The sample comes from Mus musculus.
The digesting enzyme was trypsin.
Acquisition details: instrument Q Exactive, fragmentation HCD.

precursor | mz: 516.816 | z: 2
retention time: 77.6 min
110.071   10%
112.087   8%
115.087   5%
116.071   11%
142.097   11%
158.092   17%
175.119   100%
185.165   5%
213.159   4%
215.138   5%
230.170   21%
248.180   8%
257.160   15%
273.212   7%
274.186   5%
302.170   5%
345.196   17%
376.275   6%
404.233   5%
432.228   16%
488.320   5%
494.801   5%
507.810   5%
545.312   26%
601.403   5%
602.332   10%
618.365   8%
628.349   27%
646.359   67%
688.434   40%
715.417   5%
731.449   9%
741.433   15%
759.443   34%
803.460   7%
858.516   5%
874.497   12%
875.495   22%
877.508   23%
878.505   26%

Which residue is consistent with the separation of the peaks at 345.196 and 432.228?
Spacing 87.032 -> serine (S), residue mass 87.032.

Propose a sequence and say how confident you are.
  [+229.1629]-DSLTLVR, 0.98

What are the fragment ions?
Imm-R-NH3 at 112.087, y1-NH3 at 158.092, y1 at 175.119, internal LV-CO at 185.165, internal LV at 213.159, internal LT at 215.138, intact tag at 230.170, y2-NH3 at 257.160, y2 at 274.186, internal SLT at 302.170, b1 at 345.196, a2 at 404.233, b2 at 432.228, y4 at 488.320, parent-H2O++ at 507.810, b3 at 545.312, y5 at 601.403, a4 at 618.365, b4-H2O at 628.349, b4 at 646.359, y6 at 688.434, a5 at 731.449, b5-H2O at 741.433, b5 at 759.443, b6 at 858.516

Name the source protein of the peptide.
Tissue factor (F3, P20352), residues 161 to 167.